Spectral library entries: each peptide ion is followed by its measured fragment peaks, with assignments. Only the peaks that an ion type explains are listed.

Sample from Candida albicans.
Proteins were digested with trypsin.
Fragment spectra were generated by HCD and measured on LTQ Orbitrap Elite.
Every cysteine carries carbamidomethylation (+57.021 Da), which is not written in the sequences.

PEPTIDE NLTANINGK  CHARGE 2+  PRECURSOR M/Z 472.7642
[129.103, 46.3] <y1-H2O>,
[130.087, 14.0] <y1-NH3>,
[147.114, 18.7] <y1>,
[200.141, 100.0] <a2>,
[204.135, 16.3] <y2>,
[211.109, 7.3] <b2-NH3>,
[228.135, 19.2] <b2>,
[287.137, 17.2] <int TAN>,
[301.153, 10.2] <y3-NH3>,
[318.179, 29.6] <y3>,
[431.264, 8.5] <y4>,
[545.307, 13.3] <y5>,
[616.345, 18.3] <y6>,
[717.393, 31.4] <y7>
Match confidence: near certain, 99%

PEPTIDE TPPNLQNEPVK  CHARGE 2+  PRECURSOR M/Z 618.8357
[129.103, 18.5] <y1-H2O>,
[130.087, 12.9] <y1-NH3>,
[147.114, 25.2] <y1>,
[169.134, 6.8] <int PV-CO>,
[171.114, 100.0] <a2>,
[197.129, 5.9] <int PV>,
[199.109, 34.8] <b2>,
[212.104, 14.2] <int PN>,
[243.111, 6.2] <int QN>,
[325.189, 6.9] <int PNL>,
[343.236, 22.7] <y3>,
[454.269, 5.1] <y4-H2O>,
[519.785, 23.1] <y9++>,
[568.313, 79.4] <y10++>,
[586.323, 10.4] <y5>,
[696.334, 13.8] <int PNLQNE>,
[714.389, 16.8] <y6>,
[827.464, 13.1] <y7>,
[941.510, 16.2] <y8>,
[1021.535, 6.1] <y9-NH3>,
[1038.563, 89.1] <y9>
Match confidence: near certain, 99%

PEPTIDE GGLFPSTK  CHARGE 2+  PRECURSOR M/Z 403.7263
[115.051, 7.4] <b2>,
[120.082, 100.0] <imm. F>,
[129.103, 36.4] <y1-H2O>,
[130.087, 13.3] <y1-NH3>,
[147.114, 23.5] <y1>,
[200.140, 7.4] <a3>,
[228.136, 17.4] <b3>,
[230.152, 6.7] <y2-H2O>,
[248.162, 17.6] <y2>,
[335.194, 16.2] <y3>,
[414.237, 6.9] <y4-H2O>,
[432.248, 55.2] <y4>,
[579.317, 24.3] <y5>
Match confidence: near certain, 99%